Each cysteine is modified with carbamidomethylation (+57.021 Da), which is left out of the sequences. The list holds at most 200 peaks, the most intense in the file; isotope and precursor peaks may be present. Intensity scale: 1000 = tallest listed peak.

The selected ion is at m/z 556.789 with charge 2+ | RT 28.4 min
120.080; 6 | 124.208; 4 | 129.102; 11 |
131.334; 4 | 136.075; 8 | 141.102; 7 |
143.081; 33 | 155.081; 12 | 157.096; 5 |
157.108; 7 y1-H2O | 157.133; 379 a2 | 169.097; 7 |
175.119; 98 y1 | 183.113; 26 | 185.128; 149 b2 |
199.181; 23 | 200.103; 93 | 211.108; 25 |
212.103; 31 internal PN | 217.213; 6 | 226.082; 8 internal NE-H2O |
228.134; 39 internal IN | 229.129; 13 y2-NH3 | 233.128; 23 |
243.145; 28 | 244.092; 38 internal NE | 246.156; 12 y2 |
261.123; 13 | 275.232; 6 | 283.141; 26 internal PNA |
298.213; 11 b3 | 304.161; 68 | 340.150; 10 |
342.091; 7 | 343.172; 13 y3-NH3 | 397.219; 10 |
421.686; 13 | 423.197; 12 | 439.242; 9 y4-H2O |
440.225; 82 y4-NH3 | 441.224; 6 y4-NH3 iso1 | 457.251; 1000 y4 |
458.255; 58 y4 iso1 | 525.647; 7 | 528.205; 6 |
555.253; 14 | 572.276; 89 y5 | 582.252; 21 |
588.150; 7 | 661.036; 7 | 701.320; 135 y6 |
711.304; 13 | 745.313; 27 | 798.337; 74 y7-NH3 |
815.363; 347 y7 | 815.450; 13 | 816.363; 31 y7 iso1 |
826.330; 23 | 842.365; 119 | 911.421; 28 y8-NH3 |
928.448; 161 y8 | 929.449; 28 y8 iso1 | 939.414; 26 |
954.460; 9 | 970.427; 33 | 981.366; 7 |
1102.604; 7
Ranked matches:
  AIINEDPNAR (99%)
Formula: C46H77N15O17
Intensity explained: 78%
Backbone bonds with an ion: 7 of 9
Protein: Kinesin-like protein KIF1C (KIF1C, O43896)
Residues: 352-361
Measured neutral mass: 1111.563 Da
Residues the ladder does not order: A1-I2, P7-N8

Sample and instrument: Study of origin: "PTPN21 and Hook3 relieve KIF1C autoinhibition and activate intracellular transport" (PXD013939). The origin of the sample is Homo sapiens. The protease used was trypsin. MS instrument: Orbitrap Fusion.